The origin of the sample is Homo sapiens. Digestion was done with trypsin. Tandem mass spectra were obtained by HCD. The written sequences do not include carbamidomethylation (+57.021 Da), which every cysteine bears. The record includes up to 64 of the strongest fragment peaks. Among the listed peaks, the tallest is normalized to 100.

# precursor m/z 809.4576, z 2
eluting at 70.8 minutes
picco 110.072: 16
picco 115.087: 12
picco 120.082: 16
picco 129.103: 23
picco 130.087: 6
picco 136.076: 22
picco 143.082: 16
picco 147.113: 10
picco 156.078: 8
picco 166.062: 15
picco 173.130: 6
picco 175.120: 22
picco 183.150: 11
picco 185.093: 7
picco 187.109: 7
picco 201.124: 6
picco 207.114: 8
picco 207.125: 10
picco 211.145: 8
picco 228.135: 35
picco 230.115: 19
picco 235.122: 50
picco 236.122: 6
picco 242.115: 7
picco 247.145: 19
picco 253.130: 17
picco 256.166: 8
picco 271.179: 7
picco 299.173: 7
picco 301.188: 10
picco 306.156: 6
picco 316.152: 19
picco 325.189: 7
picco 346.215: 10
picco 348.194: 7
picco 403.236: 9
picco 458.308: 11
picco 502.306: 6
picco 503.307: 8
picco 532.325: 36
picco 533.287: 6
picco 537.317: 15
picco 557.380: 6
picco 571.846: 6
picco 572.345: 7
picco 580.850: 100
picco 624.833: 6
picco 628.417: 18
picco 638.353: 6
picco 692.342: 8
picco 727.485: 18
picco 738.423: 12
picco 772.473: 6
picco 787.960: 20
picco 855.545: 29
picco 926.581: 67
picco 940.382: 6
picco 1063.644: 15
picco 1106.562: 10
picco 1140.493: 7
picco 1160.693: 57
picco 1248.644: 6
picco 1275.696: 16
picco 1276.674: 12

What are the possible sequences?
[Carbamyl]-VSLDPHAQVAVGILR - 99%

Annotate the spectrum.
110.072 [imm(H)]; 115.087 [a1]; 143.082 [b1]; 173.130 [int(SL-CO)]; 175.120 [y1]; 201.124 [int(SL)]; 207.125 [int(PH-CO)]; 228.135 [int(QV)]; 230.115 [b2]; 235.122 [int(PH)]; 271.179 [y2-NH3]; 299.173 [int(AQV)]; 306.156 [int(PHA)]; 316.152 [int(SLD)]; 325.189 [b3-H2O]; 458.308 [y4]; 532.325 [y10^2+]; 533.287 [int(PHAQV)]; 557.380 [y5]; 580.850 [y11^2+]; 628.417 [y6]; 692.342 [b6]; 727.485 [y7]; 738.423 [y14^2+]; 855.545 [y8]; 926.581 [y9]; 1063.644 [y10]; 1160.693 [y11]

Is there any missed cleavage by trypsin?
Missed cleavages: none.